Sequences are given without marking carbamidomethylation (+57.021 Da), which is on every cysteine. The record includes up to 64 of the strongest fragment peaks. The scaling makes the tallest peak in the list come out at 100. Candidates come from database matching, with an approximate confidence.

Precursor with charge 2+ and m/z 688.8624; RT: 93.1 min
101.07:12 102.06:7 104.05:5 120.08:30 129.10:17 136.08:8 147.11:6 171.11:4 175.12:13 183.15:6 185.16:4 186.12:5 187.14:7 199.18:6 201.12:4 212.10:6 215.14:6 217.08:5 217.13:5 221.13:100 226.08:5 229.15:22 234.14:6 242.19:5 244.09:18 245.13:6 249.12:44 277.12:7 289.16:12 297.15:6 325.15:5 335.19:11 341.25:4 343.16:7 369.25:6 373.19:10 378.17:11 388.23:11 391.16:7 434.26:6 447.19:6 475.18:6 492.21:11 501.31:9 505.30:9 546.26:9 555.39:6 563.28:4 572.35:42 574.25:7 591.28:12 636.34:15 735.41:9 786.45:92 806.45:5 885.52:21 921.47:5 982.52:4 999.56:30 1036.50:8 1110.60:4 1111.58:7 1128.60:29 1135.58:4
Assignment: TFENVVDALVNR
Posterior probability: 99%
Theoretical neutral mass: 1375.7096 Da; Precursor error: +0.5 ppm; Matched intensity: 68%; Backbone bonds with an ion: 9 of 11; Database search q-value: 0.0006; Protein match: pyruvate dehydrogenase (NADP(+)) (GL50803_00114609, E2RTZ1); Protein positions: 289-300; Species: Giardia intestinalis; Neutral mass: 1375.710 Da
Marked peaks: 221.13 = a2, 786.45 = y7, 249.12 = b2, 572.35 = y5, 999.56 = y9, 120.08 = F immonium, 1128.60 = y10, 885.52 = y8, 244.09 = EN internal, 175.12 = y1, 591.28 = b5, 289.16 = y2, 388.23 = y3, 492.21 = b4, 378.17 = b3, 501.31 = y4, 277.12 = FE internal, 343.16 = ENV internal, 574.25 = b5-NH3, 1111.58 = y10-NH3, 391.16 = FEN internal, 102.06 = E immonium, 475.18 = b4-NH3, 325.15 = ENV-H2O internal, 226.08 = EN-H2O internal, 982.52 = y9-NH3, 563.28 = a5, 1110.60 = y10-H2O

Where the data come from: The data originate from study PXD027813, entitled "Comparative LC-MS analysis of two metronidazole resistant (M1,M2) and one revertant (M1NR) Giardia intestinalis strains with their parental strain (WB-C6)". The sample was taken from Giardia lamblia ATCC 50803. Sample conditions: material: trophozoite cells; medium: TYI-S-33; strain: WB-C6; genotype: parental, metronidazole sensitive. Digestion protease: trypsin. Peptides were fragmented with HCD and the spectra were recorded on Q Exactive Plus.